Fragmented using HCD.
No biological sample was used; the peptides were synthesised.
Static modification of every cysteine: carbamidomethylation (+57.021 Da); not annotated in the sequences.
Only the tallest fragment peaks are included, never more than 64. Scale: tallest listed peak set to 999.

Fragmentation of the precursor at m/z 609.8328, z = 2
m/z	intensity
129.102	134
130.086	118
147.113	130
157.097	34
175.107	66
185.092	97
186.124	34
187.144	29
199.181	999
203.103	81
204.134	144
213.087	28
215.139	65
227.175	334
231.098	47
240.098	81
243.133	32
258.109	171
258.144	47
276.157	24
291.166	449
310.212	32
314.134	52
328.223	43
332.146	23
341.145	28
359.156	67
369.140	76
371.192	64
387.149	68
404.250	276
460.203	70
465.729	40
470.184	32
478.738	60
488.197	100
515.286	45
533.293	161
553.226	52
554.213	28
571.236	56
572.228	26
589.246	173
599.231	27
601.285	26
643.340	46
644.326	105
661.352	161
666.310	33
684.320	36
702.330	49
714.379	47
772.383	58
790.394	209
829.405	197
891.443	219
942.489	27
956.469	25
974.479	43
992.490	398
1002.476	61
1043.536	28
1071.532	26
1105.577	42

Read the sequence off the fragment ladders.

The neutral mass of the precursor (m/z 609.8328, 2+) is 1217.651 Da.

y series | from C-terminus | start H2O + H+ (19.018):
y1 147.113: +128.095 = K
y2 204.134: +57.021 = G
y3 291.166: +87.032 = S
y4 404.250: +113.084 = L/I
y5 533.293: +129.043 = E
y6 661.352: +128.059 = Q
y7 790.394: +129.042 = E
y8 891.443: +101.049 = T
y9 992.490: +101.047 = T
y10 1105.577: +113.087 = L/I
Last y ion to MH+: 113.08 = L/I

Start at 1.007 (a proton) and follow the b series from the N-terminus:
b2 227.175: +226.168 = possibly L/I + L/I
b3 328.223: +101.048 = T

The assignment is LLTTEQEISGK, and calculation gives its mass as 1217.650 Da. Caveat: nothing in these steps tells L from I.

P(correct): 99%
Explained peaks: 147.11 [y1], 204.13 [y2], 291.17 [y3], 404.25 [y4], 533.29 [y5], 661.35 [y6], 790.39 [y7], 891.44 [y8], 992.49 [y9], 1105.58 [y10], 227.18 [b2], 328.22 [b3], 129.10 [y1-H2O], 130.09 [y1-NH3], 186.12 [y2-H2O], 515.29 [y5-H2O], 258.14 [y5-H2O(2+)], 643.34 [y6-H2O], 644.33 [y6-NH3], 772.38 [y7-H2O], 974.48 [y9-H2O], 310.21 [b3-H2O], 199.18 [a2], 175.11 [int(TT-CO)], 185.09 [int(TT-H2O)], 187.14 [int(LT-CO)], 203.10 [int(TT)], 213.09 [int(TE-H2O)], 215.14 [int(LT)], 231.10 [int(TE)], 240.10 [int(EQ-H2O)], 243.13 [int(EI)], 258.11 [int(EQ)], 314.13 [int(TTE-H2O)], 332.15 [int(TTE)], 341.15 [int(TEQ-H2O)], 359.16 [int(TEQ)], 369.14 [int(EQE-H2O)], 371.19 [int(QEI)], 387.15 [int(EQE)], 460.20 [int(TTEQ)], 488.20 [int(TEQE)]